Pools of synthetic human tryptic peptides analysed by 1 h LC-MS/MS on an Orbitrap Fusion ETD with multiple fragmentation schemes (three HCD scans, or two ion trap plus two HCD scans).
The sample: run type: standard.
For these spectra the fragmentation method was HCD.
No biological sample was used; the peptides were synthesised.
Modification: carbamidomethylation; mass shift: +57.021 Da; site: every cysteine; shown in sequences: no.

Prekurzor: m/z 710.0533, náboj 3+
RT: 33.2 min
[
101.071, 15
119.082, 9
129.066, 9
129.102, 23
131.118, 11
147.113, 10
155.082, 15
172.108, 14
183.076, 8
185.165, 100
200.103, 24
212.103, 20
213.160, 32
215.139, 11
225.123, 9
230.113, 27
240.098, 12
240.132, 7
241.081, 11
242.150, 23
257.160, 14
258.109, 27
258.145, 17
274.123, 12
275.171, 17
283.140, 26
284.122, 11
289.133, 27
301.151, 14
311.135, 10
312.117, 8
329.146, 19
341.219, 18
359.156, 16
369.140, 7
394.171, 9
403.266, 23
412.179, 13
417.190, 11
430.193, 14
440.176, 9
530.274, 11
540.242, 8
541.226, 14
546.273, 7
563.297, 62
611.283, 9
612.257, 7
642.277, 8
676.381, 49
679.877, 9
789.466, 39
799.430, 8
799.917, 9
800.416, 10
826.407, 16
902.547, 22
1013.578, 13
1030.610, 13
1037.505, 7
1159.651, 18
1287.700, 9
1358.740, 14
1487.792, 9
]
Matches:
1) VLQATQEAQEQLLLCKQK: 0.99
Elemental formula: C91H158N26O30S
Calculated mass: 2127.1358 Da
Precursor mass error: +1.1 ppm
Explained intensity: 80%
Bond coverage: 14 of 17
Observed mass: 2127.138 Da
Explained peaks:
[
101.071, 15 = Imm-Q
119.082, 9 = ?
129.066, 9 = ?
129.102, 23 = y1-H2O
131.118, 11 = ?
147.113, 10 = y1
155.082, 15 = ?
172.108, 14 = internal QA-CO
183.076, 8 = ?
185.165, 100 = a2
200.103, 24 = internal QA
212.103, 20 = internal TQ-H2O
213.160, 32 = b2
215.139, 11 = ?
225.123, 9 = ?
230.113, 27 = internal TQ
240.098, 12 = internal QE-H2O
240.132, 7 = ?
241.081, 11 = ?
242.150, 23 = internal LQ
257.160, 14 = y2-H2O
258.109, 27 = internal QE
258.145, 17 = y2-NH3
274.123, 12 = internal LC
275.171, 17 = y2
283.140, 26 = internal QAT-H2O
284.122, 11 = ?
289.133, 27 = internal CK
301.151, 14 = internal QAT
311.135, 10 = internal QEA-H2O
312.117, 8 = ?
329.146, 19 = internal QEA
341.219, 18 = b3
359.156, 16 = internal TQE
369.140, 7 = ?
394.171, 9 = ?
403.266, 23 = y3
412.179, 13 = ?
417.190, 11 = internal CKQ
430.193, 14 = internal ATQE
440.176, 9 = ?
530.274, 11 = internal LCKQ
540.242, 8 = ?
541.226, 14 = ?
546.273, 7 = y4-NH3
563.297, 62 = y4
611.283, 9 = ?
612.257, 7 = ?
642.277, 8 = ?
676.381, 49 = y5
679.877, 9 = y11²⁺
789.466, 39 = y6
799.430, 8 = y13-H2O²⁺
799.917, 9 = y13-NH3²⁺
800.416, 10 = y13-NH3²⁺+i
826.407, 16 = ?
902.547, 22 = y7
1013.578, 13 = y8-NH3
1030.610, 13 = y8
1037.505, 7 = ?
1159.651, 18 = y9
1287.700, 9 = y10
1358.740, 14 = y11
1487.792, 9 = y12
]